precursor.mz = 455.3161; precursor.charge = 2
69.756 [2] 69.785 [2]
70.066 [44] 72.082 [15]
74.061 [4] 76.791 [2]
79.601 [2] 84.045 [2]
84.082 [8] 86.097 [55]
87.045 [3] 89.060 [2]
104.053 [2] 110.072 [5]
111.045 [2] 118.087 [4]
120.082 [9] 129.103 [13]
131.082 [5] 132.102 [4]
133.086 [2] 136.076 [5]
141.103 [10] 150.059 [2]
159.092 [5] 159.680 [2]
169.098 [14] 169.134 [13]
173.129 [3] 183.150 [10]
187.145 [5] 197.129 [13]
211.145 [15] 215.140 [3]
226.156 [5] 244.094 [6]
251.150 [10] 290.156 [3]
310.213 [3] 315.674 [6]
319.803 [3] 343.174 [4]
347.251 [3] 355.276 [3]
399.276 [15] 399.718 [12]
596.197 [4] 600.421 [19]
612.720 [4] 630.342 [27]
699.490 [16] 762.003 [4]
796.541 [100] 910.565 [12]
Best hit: IPVIKRAL (confidence 0.90)
Elemental formula: C43H80N12O9
Intensity explained: 58%
From protein: Rho-related BTB domain-containing protein 3 (RHOBTB3, O94955)
Species: Homo sapiens
Observed mass: 908.618 Da
Explained peaks:
y7: 796.541
imm(L/I): 86.097
imm(P): 70.066
y5: 600.421
y6: 699.490
b2: 211.145
imm(V): 72.082
PV-CO internal: 169.134
PV internal: 197.129
a2: 183.150
imm(K-NH3): 84.082
y1: 132.102
b3: 310.213

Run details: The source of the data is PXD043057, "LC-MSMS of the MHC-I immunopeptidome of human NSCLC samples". The sample originates from Homo sapiens. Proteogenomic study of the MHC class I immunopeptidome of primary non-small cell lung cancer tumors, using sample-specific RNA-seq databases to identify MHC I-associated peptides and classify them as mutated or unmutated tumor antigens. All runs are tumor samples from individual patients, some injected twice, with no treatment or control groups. Experimental condition: material: lung tumor tissue; clinical group: non-small cell lung carcinoma; extract: MHC class I immunoprecipitation (W6/32), eluted peptides. No protease digestion was performed before the peptides were measured. Run on orbitrap.